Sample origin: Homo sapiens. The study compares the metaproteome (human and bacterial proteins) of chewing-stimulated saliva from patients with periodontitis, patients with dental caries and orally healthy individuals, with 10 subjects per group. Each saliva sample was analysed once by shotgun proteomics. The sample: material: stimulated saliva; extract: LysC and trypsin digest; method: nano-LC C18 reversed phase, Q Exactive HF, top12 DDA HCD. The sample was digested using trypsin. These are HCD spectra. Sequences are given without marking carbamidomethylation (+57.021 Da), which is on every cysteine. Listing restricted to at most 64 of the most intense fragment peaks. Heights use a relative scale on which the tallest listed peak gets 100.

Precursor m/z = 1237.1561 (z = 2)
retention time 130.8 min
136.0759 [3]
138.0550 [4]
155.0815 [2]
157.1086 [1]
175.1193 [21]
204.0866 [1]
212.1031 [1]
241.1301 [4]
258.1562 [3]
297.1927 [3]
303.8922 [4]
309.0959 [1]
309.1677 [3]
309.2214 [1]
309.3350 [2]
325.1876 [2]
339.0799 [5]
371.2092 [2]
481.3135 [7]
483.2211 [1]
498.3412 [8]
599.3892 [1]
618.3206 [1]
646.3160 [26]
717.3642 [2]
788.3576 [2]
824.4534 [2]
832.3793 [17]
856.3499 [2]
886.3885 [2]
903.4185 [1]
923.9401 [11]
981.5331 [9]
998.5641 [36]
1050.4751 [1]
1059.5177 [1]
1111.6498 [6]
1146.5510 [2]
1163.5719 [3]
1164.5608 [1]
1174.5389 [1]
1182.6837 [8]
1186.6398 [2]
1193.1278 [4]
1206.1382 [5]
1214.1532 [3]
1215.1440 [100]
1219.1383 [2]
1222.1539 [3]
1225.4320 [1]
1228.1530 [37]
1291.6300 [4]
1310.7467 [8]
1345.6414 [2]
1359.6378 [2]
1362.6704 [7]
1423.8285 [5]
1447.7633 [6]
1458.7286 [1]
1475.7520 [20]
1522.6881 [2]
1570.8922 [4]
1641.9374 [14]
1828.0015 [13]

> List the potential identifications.
1) TRSTAEGEAFIQALPGSGTTPLLR 0.99

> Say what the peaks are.
175.1193 = y1, 498.3412 = y4, 599.3892 = y5, 998.5641 = y10, 1111.6498 = y11, 1182.6837 = y12, 1310.7467 = y13, 1423.8285 = y14, 1570.8922 = y15, 1641.9374 = y16, 1828.0015 = y18, 1186.6398 = y23++, 258.1562 = b2, 646.3160 = b6, 832.3793 = b8, 903.4185 = b9, 1163.5719 = b11, 1291.6300 = b12, 1362.6704 = b13, 1475.7520 = b14, 157.1086 = y1-H2O, 481.3135 = y4-NH3, 981.5331 = y10-NH3, 241.1301 = b2-NH3, 886.3885 = b9-NH3, 1146.5510 = b11-NH3, 1345.6414 = b13-NH3, 1458.7286 = b14-NH3, 618.3206 = a6, 1447.7633 = a14, 1228.1530 = prec-H2O++, 155.0815 = internal PG

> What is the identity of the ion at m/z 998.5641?
m/z 998.5641 is y10: the last 10 residues (PGSGTTPLLR), charge 1+.

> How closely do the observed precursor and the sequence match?
m/z calculated: 1237.1559. Resulting error: +0.2 ppm.

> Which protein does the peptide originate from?
Periplakin (PPL, O60437), residues 564 to 587.